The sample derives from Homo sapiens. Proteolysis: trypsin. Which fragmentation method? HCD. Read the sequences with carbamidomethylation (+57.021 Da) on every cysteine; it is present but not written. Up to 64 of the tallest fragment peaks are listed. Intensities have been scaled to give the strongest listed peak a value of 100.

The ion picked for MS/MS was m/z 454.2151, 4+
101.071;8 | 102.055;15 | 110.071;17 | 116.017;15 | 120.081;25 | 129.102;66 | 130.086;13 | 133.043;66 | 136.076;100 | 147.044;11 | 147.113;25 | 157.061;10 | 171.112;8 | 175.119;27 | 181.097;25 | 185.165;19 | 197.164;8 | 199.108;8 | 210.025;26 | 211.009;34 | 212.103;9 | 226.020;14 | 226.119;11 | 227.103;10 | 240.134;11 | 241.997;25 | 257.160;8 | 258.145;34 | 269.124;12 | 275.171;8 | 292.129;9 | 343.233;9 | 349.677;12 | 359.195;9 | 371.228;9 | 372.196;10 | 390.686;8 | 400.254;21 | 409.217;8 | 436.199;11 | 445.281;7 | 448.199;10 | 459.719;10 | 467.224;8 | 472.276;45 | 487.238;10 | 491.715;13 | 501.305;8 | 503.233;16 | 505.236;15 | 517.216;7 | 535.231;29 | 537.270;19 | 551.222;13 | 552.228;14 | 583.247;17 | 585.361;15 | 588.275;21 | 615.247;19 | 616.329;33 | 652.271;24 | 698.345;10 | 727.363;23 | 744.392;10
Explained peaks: 175.119 (y1); 436.199 (y3); 551.222 (y4); 652.271 (y5); 390.686 (y6^2); 448.199 (y7^2); 491.715 (y8^2); 535.231 (y9^2); 615.247 (y10^2); 258.145 (b2); 359.195 (b3); 472.276 (b4); 585.361 (b5); 372.196 (y3-64); 588.275 (y5-64); 459.719 (y8-64^2); 503.233 (y9-64^2); 583.247 (y10-64^2); 240.134 (b2-18); 102.055 (immonium E); 133.043 (immonium C(cam))
Best candidate: KETILCSSDKTDM(ox)NR, probability 0.99
Modifications: oxidation on M13 | Molecular formula: C71H124N22O29S2 | Monoisotopic mass: 1812.8346 Da | Error: -1.8 ppm | Matched intensity: 36% | Cleavages seen: 12 of 14 | Organism: Homo sapiens | Observed mass: 1812.831 Da | Order not shown by the fragments: K1-E2, M13-N14